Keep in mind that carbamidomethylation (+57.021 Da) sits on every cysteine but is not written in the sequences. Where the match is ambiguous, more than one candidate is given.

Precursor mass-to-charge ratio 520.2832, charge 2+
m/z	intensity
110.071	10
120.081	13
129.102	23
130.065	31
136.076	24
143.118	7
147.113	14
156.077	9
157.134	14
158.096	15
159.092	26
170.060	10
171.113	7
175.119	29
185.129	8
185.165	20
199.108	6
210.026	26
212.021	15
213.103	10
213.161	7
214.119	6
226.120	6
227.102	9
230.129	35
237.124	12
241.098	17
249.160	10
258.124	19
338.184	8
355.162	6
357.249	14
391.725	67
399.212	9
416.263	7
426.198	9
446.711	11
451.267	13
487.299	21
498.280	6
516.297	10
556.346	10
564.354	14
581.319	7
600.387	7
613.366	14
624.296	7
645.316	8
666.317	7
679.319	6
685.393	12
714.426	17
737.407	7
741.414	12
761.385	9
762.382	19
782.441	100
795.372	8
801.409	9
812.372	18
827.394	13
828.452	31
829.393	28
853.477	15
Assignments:
* 147.113 = y1 +K
* 357.249 = y3 +PL
* 556.346 = y5 +QA
* 685.393 = y6 +E
* 782.441 = y7 +P
* 391.725 = y7^2+
* 853.477 = y8 +A
* 258.124 = b2 +WA
* 129.102 = y1-18
* 230.129 = a2
* 355.162 = internal PEQ
* 426.198 = internal APEQ
* 159.092 = imm. W
Proposed peptide: WAPEQAPLK - 99%
Precursor mass error: +1.9 ppm | Explained intensity: 35% | Bond coverage: 6 of 8 | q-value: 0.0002 | Taxon: Mus musculus | Cleavage: one end was not made by the enzyme

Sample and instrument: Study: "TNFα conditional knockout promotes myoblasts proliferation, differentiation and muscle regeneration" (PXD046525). Sample: Mus musculus. Sample details: material: primary myoblasts; genotype: floxed control (Tnf flox); time: 2 days differentiation; extract: cytoplasmic protein fraction. Peptides were produced with trypsin as the protease. These are HCD spectra acquired on Orbitrap Exploris 480.